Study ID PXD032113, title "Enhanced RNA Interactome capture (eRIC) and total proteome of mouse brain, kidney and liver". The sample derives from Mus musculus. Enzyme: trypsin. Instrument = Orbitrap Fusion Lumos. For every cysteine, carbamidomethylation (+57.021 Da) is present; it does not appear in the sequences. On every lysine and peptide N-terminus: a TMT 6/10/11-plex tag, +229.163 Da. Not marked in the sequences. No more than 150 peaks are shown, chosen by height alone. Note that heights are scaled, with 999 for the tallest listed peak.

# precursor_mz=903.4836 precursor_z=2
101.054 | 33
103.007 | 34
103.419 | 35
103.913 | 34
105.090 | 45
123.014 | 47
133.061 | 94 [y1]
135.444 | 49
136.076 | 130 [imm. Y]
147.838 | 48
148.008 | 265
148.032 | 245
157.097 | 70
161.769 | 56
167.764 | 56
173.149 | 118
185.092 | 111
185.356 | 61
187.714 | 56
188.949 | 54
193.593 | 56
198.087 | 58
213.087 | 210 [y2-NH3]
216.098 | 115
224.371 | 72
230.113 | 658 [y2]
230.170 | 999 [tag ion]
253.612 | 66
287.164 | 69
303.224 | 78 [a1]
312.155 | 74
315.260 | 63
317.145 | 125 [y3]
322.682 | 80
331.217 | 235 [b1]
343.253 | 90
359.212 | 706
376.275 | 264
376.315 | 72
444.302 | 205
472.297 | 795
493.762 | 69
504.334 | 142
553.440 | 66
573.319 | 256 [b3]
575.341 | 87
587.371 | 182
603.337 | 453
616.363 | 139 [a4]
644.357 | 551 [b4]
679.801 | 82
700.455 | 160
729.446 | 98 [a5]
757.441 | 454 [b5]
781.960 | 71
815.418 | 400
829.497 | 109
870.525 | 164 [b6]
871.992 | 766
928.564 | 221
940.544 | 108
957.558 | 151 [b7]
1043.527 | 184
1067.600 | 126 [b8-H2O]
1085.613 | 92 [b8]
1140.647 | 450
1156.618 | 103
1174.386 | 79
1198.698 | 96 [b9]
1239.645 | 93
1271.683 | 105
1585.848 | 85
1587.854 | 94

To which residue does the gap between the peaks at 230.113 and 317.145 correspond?
For a gap of 87.032, the match is serine (S), with residue mass 87.032.

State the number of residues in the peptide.
A total of 14 residues.

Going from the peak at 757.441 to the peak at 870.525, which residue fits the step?
For a gap of 113.084, the match is leucine or isoleucine (L/I), with residue mass 113.084.

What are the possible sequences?
TNQAILSQLYQSPN
Probability: 99%

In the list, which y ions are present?
y1, y2 and y3.

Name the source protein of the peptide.
ELAV-like protein 2 (Elavl2, Q60899), residues 210 to 223.

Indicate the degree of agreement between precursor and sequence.
Referenced to the computed m/z of 903.4834, the error is +0.2 ppm.